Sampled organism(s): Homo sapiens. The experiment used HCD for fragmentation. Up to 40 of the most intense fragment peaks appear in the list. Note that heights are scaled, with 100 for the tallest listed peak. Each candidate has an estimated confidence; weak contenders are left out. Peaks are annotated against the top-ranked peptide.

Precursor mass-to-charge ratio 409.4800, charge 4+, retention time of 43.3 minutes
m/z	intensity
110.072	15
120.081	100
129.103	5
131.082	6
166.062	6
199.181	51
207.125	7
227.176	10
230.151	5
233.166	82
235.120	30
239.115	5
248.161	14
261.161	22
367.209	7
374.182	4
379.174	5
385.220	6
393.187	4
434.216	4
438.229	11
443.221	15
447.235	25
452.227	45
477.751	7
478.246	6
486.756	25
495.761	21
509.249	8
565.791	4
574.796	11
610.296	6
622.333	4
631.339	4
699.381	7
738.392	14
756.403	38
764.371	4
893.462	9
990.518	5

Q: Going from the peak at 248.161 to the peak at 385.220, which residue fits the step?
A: The observed gap, 137.059, agrees with the residue mass of histidine (H), 137.059.

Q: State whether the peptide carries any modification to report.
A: No, none.

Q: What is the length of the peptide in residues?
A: Peptide length = 16 residues.

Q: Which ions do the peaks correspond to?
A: {"248.161": "y2 +TK", "385.220": "y3 +H", "699.381": "y7", "756.403": "y8 +G", "893.462": "y9 +H", "447.235": "y9++", "990.518": "y10 +P", "495.761": "y10++", "574.796": "y12++ +SA", "631.339": "y13++ +L", "261.161": "b2 +FL", "129.103": "y1-H2O", "230.151": "y2-H2O", "367.209": "y3-H2O", "738.392": "y8-H2O", "438.229": "y9-H2O++", "486.756": "y10-H2O++", "565.791": "y12-H2O++", "622.333": "y13-H2O++", "233.166": "a2", "199.181": "int(LL-CO)", "207.125": "int(PH-CO)", "227.176": "int(LL)", "235.120": "int(PH)", "239.115": "int(HT)", "393.187": "int(SAPH)", "110.072": "imm(H)", "120.081": "imm(F)"}

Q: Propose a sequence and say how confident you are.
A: FLLLSAPHGGSGLHTK - 90%